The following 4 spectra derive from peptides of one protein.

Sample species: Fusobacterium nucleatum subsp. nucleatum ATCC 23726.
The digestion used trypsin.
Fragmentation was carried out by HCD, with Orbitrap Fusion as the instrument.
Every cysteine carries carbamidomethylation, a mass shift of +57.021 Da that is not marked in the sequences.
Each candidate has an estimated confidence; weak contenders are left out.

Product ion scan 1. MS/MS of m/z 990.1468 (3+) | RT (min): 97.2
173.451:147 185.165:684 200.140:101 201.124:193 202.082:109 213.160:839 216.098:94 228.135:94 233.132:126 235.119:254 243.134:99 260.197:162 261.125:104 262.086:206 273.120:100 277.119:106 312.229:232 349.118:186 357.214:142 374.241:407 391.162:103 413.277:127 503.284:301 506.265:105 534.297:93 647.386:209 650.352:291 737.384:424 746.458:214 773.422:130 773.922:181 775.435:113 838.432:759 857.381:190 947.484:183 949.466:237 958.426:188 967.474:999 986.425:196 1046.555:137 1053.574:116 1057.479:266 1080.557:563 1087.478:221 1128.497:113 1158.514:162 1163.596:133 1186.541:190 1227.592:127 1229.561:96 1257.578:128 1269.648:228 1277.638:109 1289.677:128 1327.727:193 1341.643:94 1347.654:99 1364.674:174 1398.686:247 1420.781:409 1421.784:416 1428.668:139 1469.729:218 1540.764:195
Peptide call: VLVTPHVGSYTDEAASNM(ox)IETSFENLK (very strong, 99%)
Peak identities: {"a_2": 185.165, "int. NL-CO": 200.140, "int. VT": 201.124, "int. SN": 202.082, "b_2": 213.160, "int. NL": 228.135, "int. M(ox)I-CO": 233.132, "int. PH": 235.119, "int. IE": 243.134, "y_2": 260.197, "int. M(ox)I": 261.125, "int. NM(ox)": 262.086, "int. ASN": 273.120, "int. FE": 277.119, "b_3": 312.229, "int. SNM(ox)": 349.118, "y_3-NH3": 357.214, "y_3": 374.241, "int. FEN": 391.162, "b_4": 413.277, "y_4": 503.284, "b_6": 647.386, "y_5": 650.352, "y_6": 737.384, "b_7": 746.458, "y_7": 838.432, "y_8-H2O": 949.466, "y_17^2": 958.426, "y_8": 967.474, "b_10": 1053.574, "y_9": 1080.557, "y_10-CH4SO": 1163.596, "y_10": 1227.592, "b_12": 1269.648, "y_11-CH4SO": 1277.638, "y_11": 1341.643, "y_12-CH4SO": 1364.674, "b_13": 1398.686, "y_12": 1428.668, "b_14": 1469.729, "b_15": 1540.764}

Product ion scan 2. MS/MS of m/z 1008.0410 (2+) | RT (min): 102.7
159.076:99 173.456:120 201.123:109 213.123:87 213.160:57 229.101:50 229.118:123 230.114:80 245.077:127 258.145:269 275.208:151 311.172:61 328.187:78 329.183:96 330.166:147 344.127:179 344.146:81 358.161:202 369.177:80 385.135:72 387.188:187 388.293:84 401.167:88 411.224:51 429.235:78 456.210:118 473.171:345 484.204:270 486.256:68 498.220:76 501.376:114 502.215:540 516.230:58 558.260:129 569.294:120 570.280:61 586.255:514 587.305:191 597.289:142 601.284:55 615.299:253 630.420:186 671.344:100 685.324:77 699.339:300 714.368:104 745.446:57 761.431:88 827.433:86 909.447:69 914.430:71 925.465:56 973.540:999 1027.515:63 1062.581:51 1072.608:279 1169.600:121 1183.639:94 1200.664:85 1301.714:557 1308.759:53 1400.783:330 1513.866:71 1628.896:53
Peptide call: TGVEDIVTQVPMDELIKK (very strong, 99%)
Peak identities: {"b_2": 159.076, "int. VT": 201.123, "int. IV": 213.160, "int. PM": 229.101, "int. VE": 229.118, "int. TQ": 230.114, "int. ED": 245.077, "b_3": 258.145, "y_2": 275.208, "int. VTQ-H2O": 311.172, "int. DIV": 328.187, "int. VTQ": 329.183, "int. PMD": 344.127, "int. VED": 344.146, "int. EDI": 358.161, "b_4-H2O": 369.177, "b_4": 387.188, "y_3": 388.293, "int. GVED": 401.167, "int. DIVT": 429.235, "int. PMDE": 473.171, "b_5-H2O": 484.204, "y_4": 501.376, "b_5": 502.215, "int. PMDEL": 586.255, "a_6": 587.305, "b_6-H2O": 597.289, "b_6": 615.299, "y_5": 630.420, "int. PMDELI": 699.339, "b_7": 714.368, "y_6": 745.446, "b_9-H2O": 925.465, "y_8": 973.540, "y_9": 1072.608, "y_10-NH3": 1183.639, "y_10": 1200.664, "y_11": 1301.714, "y_12": 1400.783, "y_13": 1513.866, "y_14": 1628.896}

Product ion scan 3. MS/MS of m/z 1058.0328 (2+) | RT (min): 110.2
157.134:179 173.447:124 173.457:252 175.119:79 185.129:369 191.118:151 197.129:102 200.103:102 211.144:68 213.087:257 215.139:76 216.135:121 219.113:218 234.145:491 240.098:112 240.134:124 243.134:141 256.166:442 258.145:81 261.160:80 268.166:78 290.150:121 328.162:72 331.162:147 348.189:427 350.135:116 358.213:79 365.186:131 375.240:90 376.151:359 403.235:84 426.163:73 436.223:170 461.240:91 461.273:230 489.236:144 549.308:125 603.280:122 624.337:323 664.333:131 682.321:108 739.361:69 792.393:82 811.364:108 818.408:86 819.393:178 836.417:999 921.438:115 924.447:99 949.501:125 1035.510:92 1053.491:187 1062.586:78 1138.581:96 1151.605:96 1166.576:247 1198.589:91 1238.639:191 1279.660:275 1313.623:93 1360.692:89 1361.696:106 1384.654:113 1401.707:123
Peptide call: KEGFGYELELIPDYLNSK (very strong, 99%)
Peak identities: {"int. IP": 211.144, "int. PD": 213.087, "int. EL-CO": 215.139, "y_2-H2O": 216.135, "y_2": 234.145, "b_2-H2O": 240.134, "int. EL": 243.134, "b_2": 258.145, "y_3-NH3": 331.162, "y_3": 348.189, "int. GYE": 350.135, "int. PDY": 376.151, "y_4": 461.273, "int. IPDY": 489.236, "int. PDYLN": 603.280, "y_5": 624.337, "b_6": 682.321, "y_6": 739.361, "b_7": 811.364, "y_7-H2O": 818.408, "y_7-NH3": 819.393, "y_7": 836.417, "b_8": 924.447, "y_8": 949.501, "b_9": 1053.491, "y_9": 1062.586, "a_10": 1138.581, "b_10": 1166.576, "b_11": 1279.660}
Likely co-fragmented peptide: ALAFAQQADYLEQDLAMSK [z=2] - b_2 185.129, b_3 256.166, y_3 365.186, b_4 403.235, y_4 436.223, y_5 549.308, y_6 664.333, y_7 792.393, y_8 921.438

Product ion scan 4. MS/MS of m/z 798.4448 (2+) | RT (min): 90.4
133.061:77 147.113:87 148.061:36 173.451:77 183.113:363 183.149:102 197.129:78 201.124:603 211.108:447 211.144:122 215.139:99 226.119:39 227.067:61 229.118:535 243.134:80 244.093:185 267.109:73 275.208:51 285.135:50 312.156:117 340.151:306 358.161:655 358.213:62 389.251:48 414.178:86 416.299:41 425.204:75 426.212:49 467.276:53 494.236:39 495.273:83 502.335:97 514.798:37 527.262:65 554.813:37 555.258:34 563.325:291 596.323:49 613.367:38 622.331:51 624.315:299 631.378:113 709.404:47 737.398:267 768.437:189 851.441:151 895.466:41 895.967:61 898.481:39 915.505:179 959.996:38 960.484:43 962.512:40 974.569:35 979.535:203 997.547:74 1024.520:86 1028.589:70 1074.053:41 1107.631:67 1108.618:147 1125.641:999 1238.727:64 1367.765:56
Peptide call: EVEIPLFHELNKK (very strong, 99%)
Peak identities: {"y_1": 147.113, "int. IP-CO": 183.149, "a_2": 201.124, "b_2-H2O": 211.108, "int. IP": 211.144, "int. EI-CO": 215.139, "b_2": 229.118, "int. EI": 243.134, "int. HE": 267.109, "y_2": 275.208, "int. FH": 285.135, "b_3-H2O": 340.151, "b_3": 358.161, "int. PLF": 358.213, "y_3": 389.251, "int. FHE": 414.178, "int. HELN": 494.236, "int. PLFH": 495.273, "y_4": 502.335, "y_8^2": 514.798, "int. LFHE": 527.262, "y_9-NH3^2": 554.813, "y_9^2": 563.325, "y_5-H2O": 613.367, "int. PLFHE": 624.315, "y_5": 631.378, "int. PLFHEL": 737.398, "y_6": 768.437, "y_7-NH3": 898.481, "y_7": 915.505, "y_8": 1028.589, "y_9-H2O": 1107.631, "y_9-NH3": 1108.618, "y_9": 1125.641, "y_10": 1238.727, "y_11": 1367.765}

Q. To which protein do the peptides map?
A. 4-phosphoerythronate dehydrogenase (pdxB, D5RE86).

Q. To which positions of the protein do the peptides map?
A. EVEIPLFHELNKK (10-22), KEGFGYELELIPDYLNSK (22-39), TGVEDIVTQVPMDELIKK (183-200), VLVTPHVGSYTDEAASNMIETSFENLK (298-324).

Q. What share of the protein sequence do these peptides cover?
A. In residues: 75 of 338, or 22%.